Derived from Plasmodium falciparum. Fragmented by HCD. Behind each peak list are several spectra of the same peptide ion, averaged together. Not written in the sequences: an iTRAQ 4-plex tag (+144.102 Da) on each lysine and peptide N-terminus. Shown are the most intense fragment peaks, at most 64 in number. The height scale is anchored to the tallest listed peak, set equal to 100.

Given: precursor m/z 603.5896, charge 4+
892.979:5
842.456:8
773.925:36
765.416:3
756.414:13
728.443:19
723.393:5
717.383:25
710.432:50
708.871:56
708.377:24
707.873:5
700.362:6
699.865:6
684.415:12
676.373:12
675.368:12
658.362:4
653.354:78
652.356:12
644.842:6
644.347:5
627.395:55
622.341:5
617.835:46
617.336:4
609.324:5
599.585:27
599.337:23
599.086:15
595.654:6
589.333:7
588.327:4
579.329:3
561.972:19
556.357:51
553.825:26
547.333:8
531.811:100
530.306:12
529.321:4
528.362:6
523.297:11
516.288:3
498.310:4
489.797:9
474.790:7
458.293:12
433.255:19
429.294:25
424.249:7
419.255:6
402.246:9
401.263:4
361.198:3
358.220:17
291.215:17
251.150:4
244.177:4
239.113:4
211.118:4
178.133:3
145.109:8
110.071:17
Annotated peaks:
110.071  Imm-H
145.109  cleaved tag
211.118  internal-TH-CO
239.113  internal-TH
244.177  b1
251.150  internal-HL
291.215  y1
358.220  b2
401.263  y2-H2O
402.246  y2-NH3
424.249  b7-H2O²⁺
429.294  a3
433.255  b7²⁺
474.790  y5²⁺
489.797  b8²⁺
516.288  y11³⁺
523.297  y6-NH3²⁺
528.362  a4
529.321  y3-H2O
530.306  y3-NH3
531.811  y6²⁺
547.333  y3
553.825  b9²⁺
556.357  b4
561.972  y12³⁺
579.329  b14³⁺
595.654  y13³⁺
599.086  precursor-H2O⁴⁺
599.337  precursor-NH3⁴⁺
599.585  precursor-NH3⁴⁺+i
622.341  b15³⁺
627.395  b5
644.347  y9-H2O²⁺
644.842  y9-NH3²⁺
652.356  y15³⁺
653.354  y9²⁺
658.362  y4-H2O
675.368  b12²⁺
676.373  y4
708.377  y10-H2O²⁺
708.871  y10-NH3²⁺
710.432  b6-H2O
717.383  y10²⁺
723.393  y17³⁺
728.443  b6
765.416  y11-NH3²⁺
773.925  y11²⁺
842.456  y12²⁺
892.979  y13²⁺
Proposed peptides: {"VNVVATHLQAGDNKEQQK": "firm, 99%"}
Residues whose order the peaks leave open: A10-D12